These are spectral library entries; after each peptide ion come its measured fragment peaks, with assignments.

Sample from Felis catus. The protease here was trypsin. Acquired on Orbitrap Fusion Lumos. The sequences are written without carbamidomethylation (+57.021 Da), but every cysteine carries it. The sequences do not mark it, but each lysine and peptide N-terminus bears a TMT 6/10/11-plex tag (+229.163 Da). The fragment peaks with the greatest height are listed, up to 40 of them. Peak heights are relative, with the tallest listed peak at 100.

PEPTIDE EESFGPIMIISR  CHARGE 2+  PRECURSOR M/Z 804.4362
158.0917 = 13.40 y1-17
175.1181 = 46.68 y1
178.2366 = 16.25
183.1482 = 13.51
230.1692 = 81.64 whole tag
245.1239 = 15.53 y2-17
248.1794 = 13.76
262.1499 = 14.16 y2
331.2166 = 25.46 a1
359.2118 = 50.24 b1
376.2741 = 35.18
390.1922 = 11.76
438.7169 = 18.16
460.2590 = 14.79 a2
475.3422 = 12.67
481.2613 = 17.99
488.2534 = 45.24 b2
495.2593 = 21.97
547.2896 = 11.93 a3
575.2854 = 33.40 b3
694.3575 = 19.45 a4
722.3527 = 35.21 b4
779.3738 = 100.00 b5
795.4285 = 47.53 parent-18^2+
829.4928 = 17.88 y7
886.5128 = 40.92 y8
961.5151 = 19.26 a7
989.5095 = 81.59 b7
1033.5807 = 27.27 y9
1120.5522 = 54.15 b8
1121.6112 = 12.51
1233.6309 = 33.86 b9
1249.6531 = 56.15 y11
1378.6946 = 27.12
1432.7151 = 11.89
1433.7189 = 16.08
1449.7280 = 23.28
1450.7300 = 74.22
1451.7341 = 84.91
1453.7394 = 75.20
Estimated probability: 0.99

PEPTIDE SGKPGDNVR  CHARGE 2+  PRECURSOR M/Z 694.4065
156.6441 = 8.47
175.1183 = 28.47 y1
178.2369 = 17.97
230.1695 = 52.29 whole tag
233.2367 = 8.45
273.7914 = 9.01
307.8367 = 8.32
333.8157 = 8.39
335.3930 = 8.51
365.6895 = 9.06
388.2295 = 93.26 y3
500.7948 = 43.09 b6^2+
557.8165 = 10.85 b7^2+
599.5444 = 8.62
615.3420 = 12.60
616.3486 = 28.10
657.3307 = 50.05 y6
664.3889 = 36.01
673.3940 = 21.46
676.3956 = 10.14
677.3788 = 12.40
685.4014 = 44.75 parent-18^2+
685.8922 = 100.00 parent-17^2+
703.4879 = 17.72 a3
731.4788 = 37.65 b3
933.4625 = 10.45
959.0349 = 10.40
1000.5801 = 84.91 b6
1114.6224 = 13.67 b7
1158.6345 = 20.15
1185.6943 = 14.26
1209.3771 = 10.06
1212.6567 = 12.60
1213.6727 = 13.85
1215.6603 = 14.37
1227.4081 = 12.04
1229.6753 = 56.40
1230.6763 = 97.17
1232.6849 = 52.29
1388.3389 = 13.49
Estimated probability: 0.85

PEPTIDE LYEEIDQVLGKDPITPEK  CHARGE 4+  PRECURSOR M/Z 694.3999
102.0546 = 26.29 Imm-E
136.0752 = 63.09 Imm-Y
217.1328 = 17.24
230.1696 = 40.11 whole tag
301.6884 = 21.17 y3^2+
376.2750 = 73.10 y1
415.7516 = 22.63
447.1870 = 17.96
450.2617 = 25.68
457.2966 = 23.93
490.3205 = 90.19
539.3381 = 100.00
602.3702 = 48.80 y3
603.4017 = 41.89
635.3599 = 18.33 b3
638.4062 = 45.21
643.3957 = 23.19 internal LGKD
667.4327 = 82.86
702.8627 = 63.92
721.9325 = 43.36 y9^2+
747.4052 = 17.37
759.4033 = 32.30
764.4009 = 53.17 b4
778.4751 = 33.89 y10^2+
801.4720 = 19.80
816.4278 = 18.26
823.9247 = 31.86
830.4964 = 58.98
832.4041 = 17.74
834.4356 = 65.67
877.4836 = 26.68 b5
888.4456 = 50.78
899.5154 = 28.56
913.5519 = 19.98 y6
973.4995 = 33.15
992.5125 = 28.54 b6
1003.5255 = 17.42
1046.5684 = 19.51
1120.5677 = 23.73 b7
1175.6110 = 78.08
Estimated probability: 0.99

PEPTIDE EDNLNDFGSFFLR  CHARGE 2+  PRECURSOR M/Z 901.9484
110.0707 = 9.30
120.0801 = 42.68 Imm-F
136.0748 = 17.83
175.1181 = 44.19 y1
178.2390 = 15.12
230.1692 = 42.85 whole tag
271.1755 = 9.28 y2-17
288.2017 = 13.02 y2
331.2165 = 18.76 a1
359.2117 = 27.61 b1
418.2433 = 10.30 y3-17
474.2381 = 59.28 b2
507.2745 = 15.61
588.2795 = 34.79 b3
620.3580 = 16.32
673.3691 = 15.34 a4
701.3638 = 23.52 b4
726.3909 = 13.29 y6
815.4063 = 18.23 b5
850.4525 = 8.70
862.4592 = 10.16
869.4926 = 8.91
873.4576 = 100.00 y7
892.9406 = 20.73 parent-18^2+
893.4311 = 43.26 parent-17^2+
930.4313 = 82.62 b6
988.4835 = 16.76 y8
1052.5609 = 9.06
1077.5024 = 17.82 b7
1102.5277 = 20.92 y9
1134.5173 = 14.49 b8
1203.5426 = 11.55 b9-18
1215.6036 = 13.06 y10
1221.5513 = 17.11 b9
1312.6212 = 9.88 y11-17
1329.6520 = 43.29 y11
1444.6736 = 21.14 y12
1628.7346 = 9.95
1644.7529 = 14.72
1645.7560 = 36.55
Estimated probability: 0.99